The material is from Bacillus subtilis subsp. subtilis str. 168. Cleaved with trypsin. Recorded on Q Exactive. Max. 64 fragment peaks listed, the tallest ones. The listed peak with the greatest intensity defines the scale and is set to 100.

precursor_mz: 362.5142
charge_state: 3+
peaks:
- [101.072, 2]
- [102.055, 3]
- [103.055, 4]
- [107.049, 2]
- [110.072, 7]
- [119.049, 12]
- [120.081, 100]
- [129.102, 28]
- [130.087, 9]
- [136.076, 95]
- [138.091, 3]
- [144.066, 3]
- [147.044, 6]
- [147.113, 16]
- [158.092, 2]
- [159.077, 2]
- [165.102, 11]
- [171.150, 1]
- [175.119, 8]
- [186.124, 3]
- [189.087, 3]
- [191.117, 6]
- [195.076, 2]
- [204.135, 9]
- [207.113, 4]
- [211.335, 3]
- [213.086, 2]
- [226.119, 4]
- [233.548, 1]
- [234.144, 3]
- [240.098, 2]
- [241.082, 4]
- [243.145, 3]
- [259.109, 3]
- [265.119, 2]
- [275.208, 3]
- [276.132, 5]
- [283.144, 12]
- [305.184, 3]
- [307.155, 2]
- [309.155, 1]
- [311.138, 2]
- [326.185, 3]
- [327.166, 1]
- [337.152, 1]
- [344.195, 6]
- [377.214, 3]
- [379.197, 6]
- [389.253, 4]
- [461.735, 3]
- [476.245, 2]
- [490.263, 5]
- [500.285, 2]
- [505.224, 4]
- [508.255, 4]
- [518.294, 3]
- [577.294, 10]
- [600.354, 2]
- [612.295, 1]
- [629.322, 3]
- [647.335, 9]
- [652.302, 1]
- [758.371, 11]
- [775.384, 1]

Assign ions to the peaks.
147.113 [y1], 275.208 [y2], 389.253 [y3], 518.294 [y4], 647.335 [y5], 461.735 [y7++], 311.138 [b2], 129.102 [y1-H2O], 130.087 [y1-NH3], 500.285 [y4-H2O], 629.322 [y5-H2O], 758.371 [y6-NH3], 379.197 [y6-H2O++], 283.144 [a2], 243.145 [internal-NK], 276.132 [internal-FQ], 101.072 [imm. Q], 102.055 [imm. E], 120.081 [imm. F], 136.076 [imm. Y]

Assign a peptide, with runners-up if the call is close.
* YFQEENKK (99%)

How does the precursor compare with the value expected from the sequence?
m/z calculated: 362.5136. Resulting error: +1.7 ppm.